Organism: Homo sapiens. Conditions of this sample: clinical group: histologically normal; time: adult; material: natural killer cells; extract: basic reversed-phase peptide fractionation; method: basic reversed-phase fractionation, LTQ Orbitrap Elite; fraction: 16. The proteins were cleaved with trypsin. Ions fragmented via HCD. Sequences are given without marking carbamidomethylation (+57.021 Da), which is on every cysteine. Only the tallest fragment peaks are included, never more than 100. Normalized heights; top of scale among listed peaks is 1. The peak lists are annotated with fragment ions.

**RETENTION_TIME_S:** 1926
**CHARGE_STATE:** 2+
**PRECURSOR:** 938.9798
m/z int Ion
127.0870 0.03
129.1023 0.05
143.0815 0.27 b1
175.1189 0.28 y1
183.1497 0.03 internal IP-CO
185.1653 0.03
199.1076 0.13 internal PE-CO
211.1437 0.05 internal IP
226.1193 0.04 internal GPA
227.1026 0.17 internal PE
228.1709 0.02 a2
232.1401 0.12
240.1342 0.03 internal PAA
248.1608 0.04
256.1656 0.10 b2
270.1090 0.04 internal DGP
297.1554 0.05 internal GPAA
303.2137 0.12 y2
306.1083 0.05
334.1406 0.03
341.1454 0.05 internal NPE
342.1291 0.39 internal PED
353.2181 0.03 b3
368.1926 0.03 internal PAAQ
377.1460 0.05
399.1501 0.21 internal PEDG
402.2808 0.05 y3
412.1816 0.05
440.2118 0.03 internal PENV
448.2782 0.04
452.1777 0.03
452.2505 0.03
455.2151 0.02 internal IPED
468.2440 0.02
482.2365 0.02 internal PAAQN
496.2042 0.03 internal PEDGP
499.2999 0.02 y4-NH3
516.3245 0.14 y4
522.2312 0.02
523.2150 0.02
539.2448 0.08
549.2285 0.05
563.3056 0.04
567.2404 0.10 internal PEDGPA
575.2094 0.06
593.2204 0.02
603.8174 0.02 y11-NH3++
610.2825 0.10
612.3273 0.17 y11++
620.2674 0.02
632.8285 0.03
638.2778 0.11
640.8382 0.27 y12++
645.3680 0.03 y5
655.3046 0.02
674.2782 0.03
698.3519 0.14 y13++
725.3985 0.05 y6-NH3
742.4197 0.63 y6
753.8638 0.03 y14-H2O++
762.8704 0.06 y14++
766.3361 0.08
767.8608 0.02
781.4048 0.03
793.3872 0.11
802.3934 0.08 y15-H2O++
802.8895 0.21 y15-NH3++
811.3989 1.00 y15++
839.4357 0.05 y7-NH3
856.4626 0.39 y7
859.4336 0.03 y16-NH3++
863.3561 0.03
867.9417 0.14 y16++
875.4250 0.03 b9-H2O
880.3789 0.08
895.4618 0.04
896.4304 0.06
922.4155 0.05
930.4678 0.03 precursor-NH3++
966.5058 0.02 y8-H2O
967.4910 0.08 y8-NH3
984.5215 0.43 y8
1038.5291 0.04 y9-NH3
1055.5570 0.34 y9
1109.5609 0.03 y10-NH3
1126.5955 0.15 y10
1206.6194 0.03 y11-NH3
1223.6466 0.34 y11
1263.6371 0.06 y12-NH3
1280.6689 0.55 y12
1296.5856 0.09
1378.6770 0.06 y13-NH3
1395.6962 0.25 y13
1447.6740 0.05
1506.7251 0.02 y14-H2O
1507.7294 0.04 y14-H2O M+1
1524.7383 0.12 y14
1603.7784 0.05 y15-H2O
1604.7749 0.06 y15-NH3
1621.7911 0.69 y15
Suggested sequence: (carb)-VIPEDGPAAQNPENVKR
Certainty: very strong
Close rivals: n/a
PTMs: carbamylation on the N-terminus; Elemental formula: C79H129N25O28; Error: +0.6 ppm; Explained intensity: 84%; Measured neutral mass: 1875.945 Da; Residues whose order the peaks leave open: none